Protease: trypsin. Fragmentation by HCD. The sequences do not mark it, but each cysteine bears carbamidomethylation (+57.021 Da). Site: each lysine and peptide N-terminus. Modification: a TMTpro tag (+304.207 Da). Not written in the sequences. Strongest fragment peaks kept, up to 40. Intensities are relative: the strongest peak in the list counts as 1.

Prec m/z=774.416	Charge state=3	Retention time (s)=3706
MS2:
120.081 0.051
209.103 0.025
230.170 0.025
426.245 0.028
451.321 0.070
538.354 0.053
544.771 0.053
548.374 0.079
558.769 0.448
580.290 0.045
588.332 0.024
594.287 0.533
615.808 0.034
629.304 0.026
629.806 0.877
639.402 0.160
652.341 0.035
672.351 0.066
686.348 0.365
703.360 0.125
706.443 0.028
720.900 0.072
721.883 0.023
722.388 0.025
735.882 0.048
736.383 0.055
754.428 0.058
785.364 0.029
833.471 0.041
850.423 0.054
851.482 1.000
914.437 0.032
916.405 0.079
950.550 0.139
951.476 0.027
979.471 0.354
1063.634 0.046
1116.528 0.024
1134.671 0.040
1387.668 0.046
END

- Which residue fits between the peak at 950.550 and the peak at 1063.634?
  Observed difference: 113.084. Matching residue: leucine or isoleucine (L/I). Residue mass: 113.084.

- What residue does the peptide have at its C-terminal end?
  It is lysine (K).

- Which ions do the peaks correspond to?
  120.081 imm(F), 209.103 int HA, 426.245 y5^2+, 451.321 y1, 538.354 y2, 558.769 b7^2+, 588.332 b3, 594.287 b8^2+, 629.806 b9^2+, 639.402 y3, 686.348 b10^2+, 703.360 b4, 735.882 b11^2+, 736.383 b11^2+ 13C, 754.428 y4, 833.471 y5-18, 850.423 b5, 851.482 y5, 950.550 y6, 951.476 y15-18^2+, 979.471 b6, 1063.634 y7, 1116.528 b7, 1134.671 y8

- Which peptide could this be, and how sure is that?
  PGEDFEHAALVPDTSK (almost certain, 99%)

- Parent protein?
  Microtubule-associated protein 2 (Map2, P20357), residues 188 to 203.

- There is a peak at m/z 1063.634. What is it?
  The ion y7 gives the peak at m/z 1063.634; it corresponds to the last 7 residues (LVPDTSK), charge 1+.

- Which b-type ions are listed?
  b3, b4, b5, b6, b7, b8, b9, b10 and b11.